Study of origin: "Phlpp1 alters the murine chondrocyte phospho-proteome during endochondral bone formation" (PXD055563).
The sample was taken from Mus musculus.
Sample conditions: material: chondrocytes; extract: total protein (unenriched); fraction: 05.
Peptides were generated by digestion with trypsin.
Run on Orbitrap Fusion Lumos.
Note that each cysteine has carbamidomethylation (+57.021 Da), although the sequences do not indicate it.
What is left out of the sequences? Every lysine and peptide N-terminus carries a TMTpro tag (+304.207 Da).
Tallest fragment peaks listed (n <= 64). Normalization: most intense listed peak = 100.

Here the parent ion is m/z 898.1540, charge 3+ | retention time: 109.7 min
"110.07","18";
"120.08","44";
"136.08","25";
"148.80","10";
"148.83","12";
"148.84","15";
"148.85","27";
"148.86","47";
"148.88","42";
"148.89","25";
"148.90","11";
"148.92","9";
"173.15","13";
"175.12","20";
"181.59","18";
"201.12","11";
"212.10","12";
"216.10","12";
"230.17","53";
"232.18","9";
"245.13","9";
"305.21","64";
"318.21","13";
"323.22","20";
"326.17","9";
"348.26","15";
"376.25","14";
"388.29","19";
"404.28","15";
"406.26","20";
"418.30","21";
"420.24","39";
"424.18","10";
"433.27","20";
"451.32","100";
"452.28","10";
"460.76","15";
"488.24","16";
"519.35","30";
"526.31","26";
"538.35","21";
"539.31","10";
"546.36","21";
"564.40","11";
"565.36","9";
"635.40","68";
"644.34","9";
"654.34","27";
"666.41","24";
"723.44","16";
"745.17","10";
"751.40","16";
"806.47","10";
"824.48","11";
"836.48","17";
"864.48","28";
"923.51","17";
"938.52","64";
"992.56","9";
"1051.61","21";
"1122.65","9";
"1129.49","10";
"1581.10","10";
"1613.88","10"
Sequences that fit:
#1 TLFGTNLASQFDGLSSNPSK - confident
Chemical formula: C107[13C]14H192N26[15N]4O38
Calculated monoisotopic mass: 2691.4365 Da
Error: +1.4 ppm
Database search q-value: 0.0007
Protein: Huntingtin (Htt, P42859)
Location: 1298-1317
Residues the ladder does not order: S9-L14, S16-N17
Peak assignments: 451.32 (y1 +K), 538.35 (y2 +S), 635.40 (y3 +P), 318.21 (y3(2+)), 836.48 (y5 +SN), 923.51 (y6 +S), 406.26 (b1 +T), 519.35 (b2 +L), 666.41 (b3 +F), 723.44 (b4 +G), 824.48 (b5 +T), 938.52 (b6 +N), 1051.61 (b7 +L), 1122.65 (b8 +A), 806.47 (b5-H2O), 120.08 (imm(F)), 305.21 (cleaved tag)